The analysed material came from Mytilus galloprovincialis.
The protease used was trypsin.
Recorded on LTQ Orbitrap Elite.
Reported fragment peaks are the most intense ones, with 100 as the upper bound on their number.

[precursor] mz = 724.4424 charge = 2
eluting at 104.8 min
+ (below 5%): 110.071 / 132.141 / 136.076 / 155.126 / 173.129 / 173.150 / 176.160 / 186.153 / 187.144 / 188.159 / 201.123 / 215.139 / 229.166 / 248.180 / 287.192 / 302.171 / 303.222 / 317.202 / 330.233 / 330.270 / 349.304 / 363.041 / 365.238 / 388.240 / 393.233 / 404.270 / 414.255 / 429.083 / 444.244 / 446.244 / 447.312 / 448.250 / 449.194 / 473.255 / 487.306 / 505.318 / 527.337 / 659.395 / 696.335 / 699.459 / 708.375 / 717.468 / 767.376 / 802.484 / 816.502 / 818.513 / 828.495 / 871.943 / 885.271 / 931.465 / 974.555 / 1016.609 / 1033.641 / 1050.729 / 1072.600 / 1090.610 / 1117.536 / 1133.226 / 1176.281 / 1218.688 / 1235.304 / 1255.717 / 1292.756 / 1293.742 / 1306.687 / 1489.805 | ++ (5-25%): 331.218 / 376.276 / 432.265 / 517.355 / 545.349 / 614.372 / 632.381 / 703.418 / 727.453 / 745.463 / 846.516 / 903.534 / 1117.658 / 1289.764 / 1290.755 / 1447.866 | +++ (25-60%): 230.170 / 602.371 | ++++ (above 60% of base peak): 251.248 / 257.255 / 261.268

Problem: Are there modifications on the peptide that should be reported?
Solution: Yes, namely a TMT 6/10/11-plex tag on the N-terminus and a TMT 6/10/11-plex tag on K9.

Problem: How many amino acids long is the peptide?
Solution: Peptide length = 9 residues.

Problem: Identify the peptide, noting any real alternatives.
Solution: [TMT6plex]-TTISITPEK[TMT6plex] (confident)

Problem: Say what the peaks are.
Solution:
230.170 → cleaved tag
302.171 → internal TIS
303.222 → a1
331.218 → b1
376.276 → y1
404.270 → a2
414.255 → b2-H2O
432.265 → b2
487.306 → y2-H2O
505.318 → y2
517.355 → a3
527.337 → b3-H2O
545.349 → b3
602.371 → y3
614.372 → b4-H2O
632.381 → b4
703.418 → y4
717.468 → a5
727.453 → b5-H2O
745.463 → b5
816.502 → y5
818.513 → a6
828.495 → b6-H2O
846.516 → b6
903.534 → y6
1016.609 → y7
1072.600 → b8
1117.658 → y8
1447.866 → parent

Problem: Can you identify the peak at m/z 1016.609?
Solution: m/z: 1016.609 | Ion: y7 | Description: the last 7 residues (ISITPEK), charge 1+

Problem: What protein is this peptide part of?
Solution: EF-hand domain-containing protein (MGAL_10B052765, A0A8B6EQ50), residues 143 to 151.

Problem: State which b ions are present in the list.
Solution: b1, b2, b3, b4, b5, b6 and b8.